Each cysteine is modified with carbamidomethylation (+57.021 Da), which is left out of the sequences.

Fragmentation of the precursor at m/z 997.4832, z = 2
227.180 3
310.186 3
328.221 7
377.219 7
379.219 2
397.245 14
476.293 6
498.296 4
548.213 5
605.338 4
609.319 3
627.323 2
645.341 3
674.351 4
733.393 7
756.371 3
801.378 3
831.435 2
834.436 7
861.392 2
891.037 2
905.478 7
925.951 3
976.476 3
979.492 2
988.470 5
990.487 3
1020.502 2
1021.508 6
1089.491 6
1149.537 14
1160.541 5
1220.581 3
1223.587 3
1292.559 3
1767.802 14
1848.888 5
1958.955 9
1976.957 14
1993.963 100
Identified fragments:
377.219: y3
476.293: y4
605.338: y5
733.393: y6
834.436: y7
905.478: y8
1020.502: y9
1149.537: y10
1220.581: y11
1767.802: y16
328.221: b3
645.341: b6
1089.491: b10
1160.541: b11
397.245: b4-H2O
498.296: b5-H2O
627.323: b6-H2O
756.371: b7-H2O
988.470: precursor-H2O^2+
1993.963: precursor
Potential peptides:
1. LLTSTEEAEDATQEVMVK, 0.99
Modified residues: none
Mass error: -2.2 ppm
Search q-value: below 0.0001
Measured neutral mass: 1992.952 Da

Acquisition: Sample from Flavobacterium johnsoniae. Digestion protease: trypsin. The instrument in this experiment was timsTOF Pro.